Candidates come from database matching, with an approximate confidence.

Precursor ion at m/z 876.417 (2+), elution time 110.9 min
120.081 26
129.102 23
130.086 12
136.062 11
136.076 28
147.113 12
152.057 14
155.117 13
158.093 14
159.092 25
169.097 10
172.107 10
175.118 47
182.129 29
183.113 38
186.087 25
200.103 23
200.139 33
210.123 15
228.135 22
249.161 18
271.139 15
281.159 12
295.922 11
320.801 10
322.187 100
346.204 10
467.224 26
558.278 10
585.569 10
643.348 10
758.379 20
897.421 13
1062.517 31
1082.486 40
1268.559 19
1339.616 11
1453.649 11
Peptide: QVANAWGQNFQADFR
Posterior probability: 99%
PTMs: none | Monoisotopic mass: 1750.8176 Da | Backbone bonds with an ion: 8 of 14 | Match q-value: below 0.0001 | Species: Proteus mirabilis | Stretches of unproven order: Q1-V2, G7-Q8, N9-D13
Fragment assignments: F immonium 120.08 | y1-NH3+ 158.09 | W immonium 159.09 | internal QA-CO 172.11 | y1+ 175.12 | internal AN 186.09 | internal QA 200.10 | a2+ 200.14 | b2-H2O+ 210.12 | b2+ 228.14 | b3-H2O+ 281.16 | y2+ 322.19 | b5-NH3+ 467.22 | y7+ 897.42 | y9+ 1082.49 | y10+ 1268.56 | y11+ 1339.62 | y12+ 1453.65

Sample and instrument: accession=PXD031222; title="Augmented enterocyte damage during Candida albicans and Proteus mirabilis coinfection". Organisms in this study: Candida albicans and Proteus mirabilis HI4320. Experimental condition: strain: HI4320; medium: KBM cell culture medium; treatment: none (unconditioned medium); time: 5 h. Proteins were proteolysed with trypsin. The mass spectrometer was Q Exactive HF.